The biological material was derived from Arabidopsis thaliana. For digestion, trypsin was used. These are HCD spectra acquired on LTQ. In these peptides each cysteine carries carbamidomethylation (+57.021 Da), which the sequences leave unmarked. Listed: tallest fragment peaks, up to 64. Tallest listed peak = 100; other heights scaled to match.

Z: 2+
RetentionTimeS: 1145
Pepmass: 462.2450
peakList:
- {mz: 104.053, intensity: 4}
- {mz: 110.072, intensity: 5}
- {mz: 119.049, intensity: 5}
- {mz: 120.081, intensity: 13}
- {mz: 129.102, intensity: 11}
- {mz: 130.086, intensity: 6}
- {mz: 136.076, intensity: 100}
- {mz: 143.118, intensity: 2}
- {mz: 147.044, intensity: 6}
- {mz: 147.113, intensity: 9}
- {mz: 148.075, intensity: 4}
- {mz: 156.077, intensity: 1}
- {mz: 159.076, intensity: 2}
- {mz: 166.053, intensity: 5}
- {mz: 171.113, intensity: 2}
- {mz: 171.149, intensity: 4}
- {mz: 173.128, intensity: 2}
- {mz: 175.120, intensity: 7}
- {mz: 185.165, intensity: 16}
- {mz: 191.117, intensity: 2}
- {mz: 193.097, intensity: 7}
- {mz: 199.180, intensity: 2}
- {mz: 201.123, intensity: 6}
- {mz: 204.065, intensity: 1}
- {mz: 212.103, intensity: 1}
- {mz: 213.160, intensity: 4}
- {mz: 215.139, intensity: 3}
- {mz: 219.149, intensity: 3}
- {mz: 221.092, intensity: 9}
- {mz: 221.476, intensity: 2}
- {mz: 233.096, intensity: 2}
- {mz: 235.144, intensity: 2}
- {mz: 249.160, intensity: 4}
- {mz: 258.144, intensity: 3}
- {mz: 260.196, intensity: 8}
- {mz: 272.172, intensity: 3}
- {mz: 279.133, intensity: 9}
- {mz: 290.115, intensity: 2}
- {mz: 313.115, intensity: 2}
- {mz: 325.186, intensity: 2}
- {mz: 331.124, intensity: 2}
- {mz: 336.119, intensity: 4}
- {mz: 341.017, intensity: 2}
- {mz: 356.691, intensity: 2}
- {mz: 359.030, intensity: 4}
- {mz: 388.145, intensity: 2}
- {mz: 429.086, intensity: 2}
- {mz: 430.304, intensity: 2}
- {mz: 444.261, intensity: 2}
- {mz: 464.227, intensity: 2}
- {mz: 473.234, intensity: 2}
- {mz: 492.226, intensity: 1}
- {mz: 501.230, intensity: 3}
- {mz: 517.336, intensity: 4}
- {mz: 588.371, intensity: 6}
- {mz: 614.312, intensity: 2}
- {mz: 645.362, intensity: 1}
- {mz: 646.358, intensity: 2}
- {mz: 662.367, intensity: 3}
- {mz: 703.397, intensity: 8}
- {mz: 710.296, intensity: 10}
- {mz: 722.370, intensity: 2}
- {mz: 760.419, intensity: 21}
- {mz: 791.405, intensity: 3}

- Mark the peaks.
  y1	147.11
y2	260.20
y4	430.30
y5	517.34
y6	588.37
y7	703.40
y8	760.42
b2	221.09
b3	336.12
y1-H2O	129.10
y1-NH3	130.09
a2	193.10
internal-GI-CO	143.12
internal-AS	159.08
internal-GI	171.11
internal-SGI	258.14
internal-GDAS	331.12
immonium Y	136.08

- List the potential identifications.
  YGDASGILK (99%)

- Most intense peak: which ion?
  That's immonium Y at m/z 136.076, in other words the immonium ion of tyrosine.

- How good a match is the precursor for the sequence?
  By calculation the m/z is 462.2453, which means an error of -0.6 ppm.

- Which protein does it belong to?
  Beta-hexosaminidase 3 (HEXO3, Q8L7S6), residues 63 to 71; the same sequence is also encoded elsewhere (other genes: 4).